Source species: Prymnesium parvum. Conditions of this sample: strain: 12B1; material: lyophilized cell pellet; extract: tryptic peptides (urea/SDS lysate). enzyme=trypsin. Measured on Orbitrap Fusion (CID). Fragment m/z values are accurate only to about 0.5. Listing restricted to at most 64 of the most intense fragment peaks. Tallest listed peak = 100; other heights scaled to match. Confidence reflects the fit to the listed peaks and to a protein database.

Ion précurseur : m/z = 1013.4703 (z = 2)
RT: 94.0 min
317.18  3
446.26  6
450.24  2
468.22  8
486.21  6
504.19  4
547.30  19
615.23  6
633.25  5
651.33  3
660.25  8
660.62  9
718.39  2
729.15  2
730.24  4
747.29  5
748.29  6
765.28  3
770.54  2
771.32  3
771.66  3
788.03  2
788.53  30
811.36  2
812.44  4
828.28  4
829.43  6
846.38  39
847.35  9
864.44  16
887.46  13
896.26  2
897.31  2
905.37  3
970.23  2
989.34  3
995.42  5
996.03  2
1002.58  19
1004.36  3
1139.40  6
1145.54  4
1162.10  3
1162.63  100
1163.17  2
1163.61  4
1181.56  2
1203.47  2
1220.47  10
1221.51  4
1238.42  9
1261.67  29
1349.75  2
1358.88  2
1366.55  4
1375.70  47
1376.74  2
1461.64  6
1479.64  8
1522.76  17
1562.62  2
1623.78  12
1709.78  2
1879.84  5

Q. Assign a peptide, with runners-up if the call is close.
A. ESGETFNVC(cam)DVQLTEGLK - confident

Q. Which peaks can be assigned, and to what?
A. 317.18: y3 | 446.26: y4 | 486.21: b5-18 | 504.19: b5 | 547.30: y5 | 633.25: b6-18 | 651.33: b6 | 660.25: y6 | 747.29: b7-18 | 748.29: b7-17 | 765.28: b7 | 770.54: y7-18 | 788.53: y7 | 812.44: y14(2+) | 846.38: b8-18 | 864.44: b8 | 887.46: y8 | 905.37: y16(2+) | 1002.58: y9 | 1139.40: b10 | 1145.54: y10-17 | 1162.63: y10 | 1220.47: b11-18 | 1238.42: b11 | 1261.67: y11 | 1366.55: b12 | 1375.70: y12 | 1376.74: y12 13C | 1461.64: b13-18 | 1479.64: b13 | 1522.76: y13 | 1562.62: b14-18 | 1623.78: y14 | 1709.78: b15

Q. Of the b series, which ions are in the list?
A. b5, b6, b7, b8, b10, b11, b12, b13 and b15.

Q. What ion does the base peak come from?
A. m/z 1162.63 corresponds to y10, i.e. the last 10 residues (CDVQLTEGLK), charge 1+.

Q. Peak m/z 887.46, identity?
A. m/z 887.46 represents y8, namely the last 8 residues (VQLTEGLK), charge 1+.